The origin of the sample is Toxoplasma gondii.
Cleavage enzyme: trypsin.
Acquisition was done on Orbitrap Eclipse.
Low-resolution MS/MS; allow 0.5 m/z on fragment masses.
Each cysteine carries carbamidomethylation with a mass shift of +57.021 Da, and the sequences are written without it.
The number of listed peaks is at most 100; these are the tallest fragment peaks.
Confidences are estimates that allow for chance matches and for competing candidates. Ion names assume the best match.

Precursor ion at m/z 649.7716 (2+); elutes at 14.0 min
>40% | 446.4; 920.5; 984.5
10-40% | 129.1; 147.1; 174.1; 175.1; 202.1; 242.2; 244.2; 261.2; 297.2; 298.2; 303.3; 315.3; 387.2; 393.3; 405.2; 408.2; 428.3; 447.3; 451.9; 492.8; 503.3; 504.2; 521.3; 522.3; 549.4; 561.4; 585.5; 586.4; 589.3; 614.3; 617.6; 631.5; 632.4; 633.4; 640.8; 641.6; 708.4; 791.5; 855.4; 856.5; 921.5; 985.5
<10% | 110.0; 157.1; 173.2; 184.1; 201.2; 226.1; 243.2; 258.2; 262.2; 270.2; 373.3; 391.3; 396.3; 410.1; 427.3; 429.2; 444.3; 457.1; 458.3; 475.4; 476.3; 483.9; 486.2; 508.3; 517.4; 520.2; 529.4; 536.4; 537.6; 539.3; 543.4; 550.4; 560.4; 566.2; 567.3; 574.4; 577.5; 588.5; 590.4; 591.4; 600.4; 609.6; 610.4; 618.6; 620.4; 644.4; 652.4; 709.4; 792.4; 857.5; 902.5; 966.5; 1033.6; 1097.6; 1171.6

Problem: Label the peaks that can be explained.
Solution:
446.4	y4
561.4	y5
708.4	y6
855.4	y7
984.5	y8
492.8	y8++
1097.6	y9
549.4	y9++
202.1	b2
315.3	b3
444.3	b4
591.4	b5
543.4	y5-H2O
966.5	y8-H2O
184.1	b2-H2O
297.2	b3-H2O
427.3	b4-NH3
574.4	b5-NH3
174.1	a2
428.3	y4-H2O or y7++
640.8	precursor-H2O++
447.3	y4 iso1
709.4	y6 iso1
985.5	y8 iso1

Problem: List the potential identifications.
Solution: NSIEM[Oxidation]M[Oxidation]DPSSR - 0.99